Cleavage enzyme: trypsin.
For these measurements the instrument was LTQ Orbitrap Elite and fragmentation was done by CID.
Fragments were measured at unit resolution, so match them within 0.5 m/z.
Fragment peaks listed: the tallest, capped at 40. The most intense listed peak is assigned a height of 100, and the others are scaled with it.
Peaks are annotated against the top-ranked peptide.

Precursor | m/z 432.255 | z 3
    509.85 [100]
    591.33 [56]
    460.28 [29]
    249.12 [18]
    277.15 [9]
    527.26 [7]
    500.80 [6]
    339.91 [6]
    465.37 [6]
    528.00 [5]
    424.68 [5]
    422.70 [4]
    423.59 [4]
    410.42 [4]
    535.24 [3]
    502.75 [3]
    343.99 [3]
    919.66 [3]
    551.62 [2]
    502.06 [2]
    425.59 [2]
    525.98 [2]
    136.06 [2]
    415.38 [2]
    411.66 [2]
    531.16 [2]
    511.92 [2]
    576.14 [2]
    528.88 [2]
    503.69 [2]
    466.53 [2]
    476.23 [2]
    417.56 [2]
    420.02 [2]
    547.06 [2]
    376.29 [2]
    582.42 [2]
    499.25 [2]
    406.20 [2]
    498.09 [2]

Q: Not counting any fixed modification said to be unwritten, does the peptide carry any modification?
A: No, none.

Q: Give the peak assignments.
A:
- y8, 919.66
- y8(2+), 460.28
- y9(2+), 509.85
- y10(2+), 591.33
- b2, 277.15
- y9-H2O(2+), 500.80
- a2, 249.12
- immonium Y, 136.06

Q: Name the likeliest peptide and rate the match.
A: IYVPSYKLSPK [very strong, 99%]

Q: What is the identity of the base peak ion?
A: The annotation at m/z 509.85 is y9(2+), which stands for the last 9 residues (VPSYKLSPK), charge 2+.

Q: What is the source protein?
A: Ribonucleoside-diphosphate reductase (nrdE, Q4AAB5, Mesomycoplasma hyopneumoniae), residues 624 to 634.

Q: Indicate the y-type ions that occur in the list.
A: y8, y9 and y10.